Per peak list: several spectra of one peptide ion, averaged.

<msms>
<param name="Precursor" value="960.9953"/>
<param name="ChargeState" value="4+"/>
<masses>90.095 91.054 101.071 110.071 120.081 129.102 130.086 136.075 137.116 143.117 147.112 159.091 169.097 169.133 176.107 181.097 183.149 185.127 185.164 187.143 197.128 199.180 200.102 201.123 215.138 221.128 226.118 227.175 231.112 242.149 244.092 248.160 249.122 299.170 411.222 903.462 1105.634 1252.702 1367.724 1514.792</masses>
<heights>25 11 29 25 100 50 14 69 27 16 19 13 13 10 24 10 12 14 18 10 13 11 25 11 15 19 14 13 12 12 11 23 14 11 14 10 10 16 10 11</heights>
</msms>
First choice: FTNTSGFANKTQDVLLVAQYQFDFGLRPSIAYTK (confidence 90%)
Chemical formula: C177H266N44O52 | Theoretical neutral mass: 3839.9523 Da | Backbone bonds with an ion: 9 of 33 | Protein match: Outer membrane porin F (ompF, P02931) | Position in protein: 266-299
Annotated peaks: immonium Q (101.071), immonium F (120.081), y(1)-H2O (129.102), y(1)-NH3 (130.086), immonium Y (136.075), y(1) (147.112), int. IA (185.127), int. LL-CO (199.180), int. AQ (200.102), int. SI (201.123), a(2) (221.128), int. LL (227.175), b(2)-H2O (231.112), int. QD (244.092), y(2) (248.160), b(2) (249.122), int. VAQ (299.170), y(3) (411.222), y(15)²⁺ (903.462), y(10) (1105.634), y(11) (1252.702), y(12) (1367.724), y(13) (1514.792)

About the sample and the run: Origin (species): Escherichia coli. Fragmentation | HCD.